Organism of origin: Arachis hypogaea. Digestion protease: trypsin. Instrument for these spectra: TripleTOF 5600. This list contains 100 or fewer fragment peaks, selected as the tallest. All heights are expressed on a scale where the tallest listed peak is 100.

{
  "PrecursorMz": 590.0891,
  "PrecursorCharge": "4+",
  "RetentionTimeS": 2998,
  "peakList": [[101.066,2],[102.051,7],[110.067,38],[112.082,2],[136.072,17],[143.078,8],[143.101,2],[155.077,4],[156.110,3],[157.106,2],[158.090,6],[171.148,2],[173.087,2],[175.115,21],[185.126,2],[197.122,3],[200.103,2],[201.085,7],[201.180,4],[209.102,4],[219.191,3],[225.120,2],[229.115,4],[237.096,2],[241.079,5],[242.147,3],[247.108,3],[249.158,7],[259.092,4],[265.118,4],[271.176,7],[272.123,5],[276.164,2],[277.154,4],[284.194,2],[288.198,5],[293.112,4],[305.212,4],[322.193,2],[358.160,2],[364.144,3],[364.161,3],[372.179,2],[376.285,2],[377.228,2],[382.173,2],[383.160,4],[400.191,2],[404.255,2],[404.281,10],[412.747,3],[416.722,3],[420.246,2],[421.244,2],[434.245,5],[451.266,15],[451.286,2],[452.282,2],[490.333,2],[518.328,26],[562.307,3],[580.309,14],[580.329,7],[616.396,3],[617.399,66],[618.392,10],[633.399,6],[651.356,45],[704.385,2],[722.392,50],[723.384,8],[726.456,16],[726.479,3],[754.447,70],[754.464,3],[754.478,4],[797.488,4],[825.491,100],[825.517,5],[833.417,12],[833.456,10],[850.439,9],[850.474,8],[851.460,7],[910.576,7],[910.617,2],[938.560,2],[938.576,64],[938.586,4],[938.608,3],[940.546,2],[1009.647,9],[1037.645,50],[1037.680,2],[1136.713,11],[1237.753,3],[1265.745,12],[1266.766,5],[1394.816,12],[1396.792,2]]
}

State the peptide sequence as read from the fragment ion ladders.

Precursor neutral mass is 2356.327 Da (m/z 590.0891, charge state 4+).

The y-ion series, read from the C-terminus, with a start of 19.018 (water plus a proton):
y2 288.198: +269.180 = a gap consistent with L/I + R
y3 451.266: +163.068 = Y
y4 580.309: +129.043 = E
y5 651.356: +71.047 = A
y6 722.392: +71.036 = A
y7 850.439: +128.047 = Q
MH+ exceeds the last y ion by 1506.90, corresponding to residues left unassigned

Beginning at a proton (1.007), read the b ions from the N-terminus:
b1 404.281: +403.274 = V with the terminal +304.21
b2 518.328: +114.047 = N
b3 617.399: +99.071 = V
b4 754.447: +137.048 = H
b5 825.491: +71.044 = A
b6 938.576: +113.085 = L/I
b7 1037.645: +99.069 = V
b8 1136.713: +99.068 = V
b9 1265.745: +129.032 = E

The complement of y 850.439 lies 242.16 from b 1265.745: residues left unassigned

Putting the steps together: (+304.21)-VNVHALVVE[gap 242.16]QAAEY[gap 269.180]. This is not a full sequence. Each L may be isoleucine.

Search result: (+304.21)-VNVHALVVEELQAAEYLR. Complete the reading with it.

Gap 242.16 -> EL (242.127)
Gap 269.180 -> LR (269.185)
Calculated mass 2356.306 Da; observed 2356.327 Da.

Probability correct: 99%
Marked peaks: 158.09 (y1-NH3), 200.10 (internal-QA), 209.10 (internal-HA), 249.16 (internal-YL-CO), 259.09 (internal-EE), 265.12 (internal-EY-CO), 271.18 (y2-NH3), 272.12 (internal-AAE), 277.15 (internal-YL), 288.20 (y2), 293.11 (internal-EY), 305.21 (tag ion), 358.16 (internal-VEE), 372.18 (internal-EEL), 376.29 (a1), 404.28 (b1), 416.72 (y7-H2O++), 434.25 (y3-NH3), 451.27 (y3), 490.33 (a2), 518.33 (b2), 562.31 (y4-H2O), 580.31 (y4), 617.40 (b3), 651.36 (y5), 704.39 (y6-H2O), 722.39 (y6), 726.46 (a4), 754.45 (b4), 825.49 (b5), 833.42 (y7-NH3), 850.44 (y7), 910.58 (a6), 938.58 (b6), 1009.65 (a7), 1037.65 (b7), 1136.71 (b8), 1237.75 (a9), 1265.75 (b9), 1394.82 (b10)